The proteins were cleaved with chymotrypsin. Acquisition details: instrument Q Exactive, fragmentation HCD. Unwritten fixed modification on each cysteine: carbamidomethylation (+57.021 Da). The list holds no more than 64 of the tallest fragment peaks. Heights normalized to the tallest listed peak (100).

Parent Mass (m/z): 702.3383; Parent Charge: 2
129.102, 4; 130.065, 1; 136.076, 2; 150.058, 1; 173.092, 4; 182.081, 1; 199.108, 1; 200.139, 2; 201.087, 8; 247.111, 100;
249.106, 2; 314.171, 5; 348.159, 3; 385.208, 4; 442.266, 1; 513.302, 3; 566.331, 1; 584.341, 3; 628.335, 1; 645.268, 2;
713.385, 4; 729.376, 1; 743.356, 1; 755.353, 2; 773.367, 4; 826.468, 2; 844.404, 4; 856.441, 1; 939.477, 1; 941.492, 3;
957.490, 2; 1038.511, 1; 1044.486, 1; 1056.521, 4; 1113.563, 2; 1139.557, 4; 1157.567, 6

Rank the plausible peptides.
{"AEIAKAELDDTPM": "99%"}

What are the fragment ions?
  247.111 y2
  201.087 b2
  1157.567 b11
  314.171 b3
  173.092 a2
  385.208 b4
  713.385 b7
  1056.521 b10
  1139.557 b11-H2O
  584.341 b6
  941.492 b9
  513.302 b5
  348.159 y3
  200.139 int. AK
  826.468 b8
  199.108 int. TP
  566.331 b6-H2O
  150.058 y1
  442.266 int. EIAK
  1038.511 b10-H2O

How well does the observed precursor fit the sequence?
Referenced to the computed m/z of 702.3398, the error is -2.1 ppm.

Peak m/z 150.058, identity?
Identity of m/z 150.058: y1 - the last residue (M), charge 1+.

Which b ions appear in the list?
b2, b3, b4, b5, b6, b7, b8, b9, b10 and b11.

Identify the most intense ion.
m/z 247.111 corresponds to y2, i.e. the last 2 residues (PM), charge 1+.